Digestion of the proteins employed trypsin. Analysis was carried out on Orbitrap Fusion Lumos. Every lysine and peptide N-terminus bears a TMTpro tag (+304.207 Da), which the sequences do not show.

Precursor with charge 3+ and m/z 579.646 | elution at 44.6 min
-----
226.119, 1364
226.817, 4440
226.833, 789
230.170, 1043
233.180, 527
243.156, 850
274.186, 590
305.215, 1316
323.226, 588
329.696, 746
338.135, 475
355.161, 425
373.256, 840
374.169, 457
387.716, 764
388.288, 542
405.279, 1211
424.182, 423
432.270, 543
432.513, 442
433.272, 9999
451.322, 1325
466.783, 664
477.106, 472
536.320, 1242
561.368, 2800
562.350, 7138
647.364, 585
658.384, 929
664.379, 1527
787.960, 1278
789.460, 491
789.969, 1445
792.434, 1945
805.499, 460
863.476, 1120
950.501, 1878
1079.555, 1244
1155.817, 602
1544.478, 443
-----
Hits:
- QPQESAQQYVVR | almost certain, 99%
Modifications: only the fixed ones; Formula: C69[13C]7H122N20[15N]2O24; Bond coverage: 9 of 11; Order not shown by the fragments: P2-Q3, V11-R12
Fragment ions:
-----
226.119, 1364 PQ internal
226.817, 4440 n/a
226.833, 789 n/a
230.170, 1043 n/a
233.180, 527 n/a
243.156, 850 n/a
274.186, 590 y2
305.215, 1316 whole tag
323.226, 588 n/a
329.696, 746 n/a
338.135, 475 n/a
355.161, 425 PQE internal
373.256, 840 y3
374.169, 457 n/a
387.716, 764 n/a
388.288, 542 n/a
405.279, 1211 a1
424.182, 423 n/a
432.270, 543 n/a
432.513, 442 n/a
433.272, 9999 b1
451.322, 1325 n/a
466.783, 664 n/a
477.106, 472 n/a
536.320, 1242 y4
561.368, 2800 n/a
562.350, 7138 n/a
647.364, 585 n/a
658.384, 929 b3
664.379, 1527 y5
787.960, 1278 n/a
789.460, 491 n/a
789.969, 1445 n/a
792.434, 1945 y6
805.499, 460 n/a
863.476, 1120 y7
950.501, 1878 y8
1079.555, 1244 y9
1155.817, 602 n/a
1544.478, 443 n/a
-----